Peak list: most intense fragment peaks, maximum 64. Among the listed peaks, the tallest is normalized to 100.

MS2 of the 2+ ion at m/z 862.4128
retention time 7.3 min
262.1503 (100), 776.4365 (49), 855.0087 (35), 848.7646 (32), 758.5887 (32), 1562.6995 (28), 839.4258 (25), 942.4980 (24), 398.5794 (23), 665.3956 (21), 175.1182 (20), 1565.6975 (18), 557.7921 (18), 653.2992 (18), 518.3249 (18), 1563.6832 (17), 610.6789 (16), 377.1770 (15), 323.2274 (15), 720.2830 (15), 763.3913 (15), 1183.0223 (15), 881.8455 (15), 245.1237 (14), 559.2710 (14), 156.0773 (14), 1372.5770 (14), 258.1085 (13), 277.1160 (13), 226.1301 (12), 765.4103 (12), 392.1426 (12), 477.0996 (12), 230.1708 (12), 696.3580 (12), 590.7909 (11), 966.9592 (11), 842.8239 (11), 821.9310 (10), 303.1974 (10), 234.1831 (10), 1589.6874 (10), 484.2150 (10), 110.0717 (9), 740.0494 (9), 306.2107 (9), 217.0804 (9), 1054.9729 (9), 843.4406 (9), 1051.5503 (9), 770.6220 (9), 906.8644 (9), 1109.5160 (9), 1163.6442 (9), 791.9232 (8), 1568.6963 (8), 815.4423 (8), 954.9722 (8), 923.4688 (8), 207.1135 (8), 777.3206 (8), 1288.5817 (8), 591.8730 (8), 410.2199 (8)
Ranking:
1. (tmtpro)-NGYGFVEFEDSR | 99%
Chemical formula: C71[13C]7H111N17[15N]2O25 | Calculated monoisotopic mass: 1722.8174 Da | Mass error: -3.7 ppm | Backbone bonds with an ion: 6 of 11 | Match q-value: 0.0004 | From protein: Serine/arginine-rich splicing factor 6 (SRSF6, Q13247) | Position in protein: 35-46 | Organism: Homo sapiens | Precursor neutral mass: 1722.811 Da | Residues whose order the peaks leave open: N1-G4, E7-E9
Peak annotations:
175.1182	y1
262.1503	y2
377.1770	y3
696.3580	b4
843.4406	b5
942.4980	b6
245.1237	y2-NH3
392.1426	int FED

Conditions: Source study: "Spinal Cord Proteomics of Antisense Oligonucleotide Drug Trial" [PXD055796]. Species of origin: Homo sapiens. Sample details: run type: fraction series; material: spinal cord tissue; extract: high-pH reversed-phase peptide fraction; fraction: 57. Proteins were subjected to digestion with trypsin. Recorded with HCD fragmentation (instrument: Orbitrap Astral).